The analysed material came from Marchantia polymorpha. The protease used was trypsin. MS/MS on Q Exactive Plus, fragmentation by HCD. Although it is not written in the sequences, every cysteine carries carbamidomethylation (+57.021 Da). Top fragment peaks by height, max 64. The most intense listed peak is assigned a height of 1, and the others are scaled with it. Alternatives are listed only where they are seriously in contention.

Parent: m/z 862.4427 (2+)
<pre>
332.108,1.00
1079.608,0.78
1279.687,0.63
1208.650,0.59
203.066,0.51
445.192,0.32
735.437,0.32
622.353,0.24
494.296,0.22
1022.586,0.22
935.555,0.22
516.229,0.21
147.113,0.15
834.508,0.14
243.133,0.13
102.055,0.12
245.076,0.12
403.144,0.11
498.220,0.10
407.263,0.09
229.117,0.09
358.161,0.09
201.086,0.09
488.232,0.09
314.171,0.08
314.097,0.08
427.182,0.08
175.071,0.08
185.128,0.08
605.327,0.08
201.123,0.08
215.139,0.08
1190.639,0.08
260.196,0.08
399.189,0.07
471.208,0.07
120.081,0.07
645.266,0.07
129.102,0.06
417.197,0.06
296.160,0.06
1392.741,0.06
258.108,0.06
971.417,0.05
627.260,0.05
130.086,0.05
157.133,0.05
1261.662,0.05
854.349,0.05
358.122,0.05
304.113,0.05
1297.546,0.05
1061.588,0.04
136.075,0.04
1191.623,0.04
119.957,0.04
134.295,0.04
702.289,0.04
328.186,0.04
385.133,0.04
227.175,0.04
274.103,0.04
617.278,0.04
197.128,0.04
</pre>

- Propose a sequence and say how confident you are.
  SDELAEGSTVIQSFLK
Match confidence: firm, 99%

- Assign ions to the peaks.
    147.113 y(1) +K
  260.196 y(2) +L
  407.263 y(3) +F
  494.296 y(4) +S
  622.353 y(5) +Q
  735.437 y(6) +I
  834.508 y(7) +V
  935.555 y(8) +T
  1022.586 y(9) +S
  1079.608 y(10) +G
  1208.650 y(11) +E
  1279.687 y(12) +A
  203.066 b(2) +SD
  332.108 b(3) +E
  445.192 b(4) +L
  516.229 b(5) +A
  645.266 b(6) +E
  702.289 b(7) +G
  129.102 y(1)-H2O
  130.086 y(1)-NH3
  605.327 y(5)-NH3
  1061.588 y(10)-H2O
  1190.639 y(11)-H2O
  1191.623 y(11)-NH3
  314.097 b(3)-H2O
  427.182 b(4)-H2O
  498.220 b(5)-H2O
  627.260 b(6)-H2O
  175.071 a(2)
  304.113 a(3)
  417.197 a(4)
  488.232 a(5)
  617.278 a(6)
  157.133 internal LA-CO
  185.128 internal LA
  201.086 internal AE
  201.123 internal TV
  215.139 internal EL-CO
  243.133 internal EL
  245.076 internal DE
  258.108 internal AEG
  274.103 internal EGS
  296.160 internal ELA-H2O
  314.171 internal ELA
  358.161 internal DEL
  102.055 imm(E)
  120.081 imm(F)

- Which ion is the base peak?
  It is b(3) at m/z 332.108: the first 3 residues (SDE), charge 1+.

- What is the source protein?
  J domain-containing protein (AXG93_2528s1520, A0A176WR65), residues 564 to 579; it is shared, with other genes numbering 1.